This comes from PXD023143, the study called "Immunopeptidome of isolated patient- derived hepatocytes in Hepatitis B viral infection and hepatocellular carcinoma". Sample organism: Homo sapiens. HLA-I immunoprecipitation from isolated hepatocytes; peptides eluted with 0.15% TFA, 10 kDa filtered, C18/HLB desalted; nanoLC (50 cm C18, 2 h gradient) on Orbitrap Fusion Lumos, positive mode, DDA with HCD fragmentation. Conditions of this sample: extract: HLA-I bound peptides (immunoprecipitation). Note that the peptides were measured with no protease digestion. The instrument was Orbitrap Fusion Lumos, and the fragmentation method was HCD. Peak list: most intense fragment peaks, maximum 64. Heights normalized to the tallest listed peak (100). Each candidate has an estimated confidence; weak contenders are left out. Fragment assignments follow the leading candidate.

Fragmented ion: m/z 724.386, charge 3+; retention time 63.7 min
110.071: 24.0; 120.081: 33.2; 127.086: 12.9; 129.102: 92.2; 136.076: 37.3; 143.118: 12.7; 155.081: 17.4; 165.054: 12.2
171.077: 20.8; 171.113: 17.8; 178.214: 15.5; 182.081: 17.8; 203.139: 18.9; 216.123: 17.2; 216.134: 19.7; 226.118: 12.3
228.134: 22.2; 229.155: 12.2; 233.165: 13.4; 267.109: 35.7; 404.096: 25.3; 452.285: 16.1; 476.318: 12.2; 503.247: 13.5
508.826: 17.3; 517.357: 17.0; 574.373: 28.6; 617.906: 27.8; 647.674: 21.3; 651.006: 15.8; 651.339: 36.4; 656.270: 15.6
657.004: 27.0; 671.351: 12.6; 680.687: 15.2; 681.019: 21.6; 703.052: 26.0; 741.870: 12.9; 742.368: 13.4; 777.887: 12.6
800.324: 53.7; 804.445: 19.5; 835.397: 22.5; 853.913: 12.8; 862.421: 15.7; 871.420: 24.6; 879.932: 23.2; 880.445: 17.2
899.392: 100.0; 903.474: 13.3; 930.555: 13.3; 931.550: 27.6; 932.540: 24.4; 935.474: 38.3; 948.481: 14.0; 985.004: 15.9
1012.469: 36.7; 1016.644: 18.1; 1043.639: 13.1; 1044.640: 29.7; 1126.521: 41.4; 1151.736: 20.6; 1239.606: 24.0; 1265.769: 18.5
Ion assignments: {"y2": 203.139, "y8": 804.445, "y9": 932.540, "b2": 267.109, "b5": 656.270, "b7": 800.324, "b8": 899.392, "b9": 1012.469, "b10": 1126.521, "b11": 1239.606, "b13(2+)": 741.870, "b16(2+)": 871.420, "b17(2+)": 935.474, "b18(2+)": 985.004, "b8-CH4SO": 835.397, "b9-CH4SO": 948.481, "b16-H2O(2+)": 862.421, "prec-CH4SO(3+)": 703.052, "immonium H": 110.071, "b13(2+)+i": 742.368}
Suggested sequence: HEM[Oxidation]IESGVINLKDATSKVAL 99%
Modifications: oxidation on M3
Theoretical neutral mass: 2170.1304 Da
Cleavages seen: 12 of 19
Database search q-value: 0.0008
Measured neutral mass: 2170.136 Da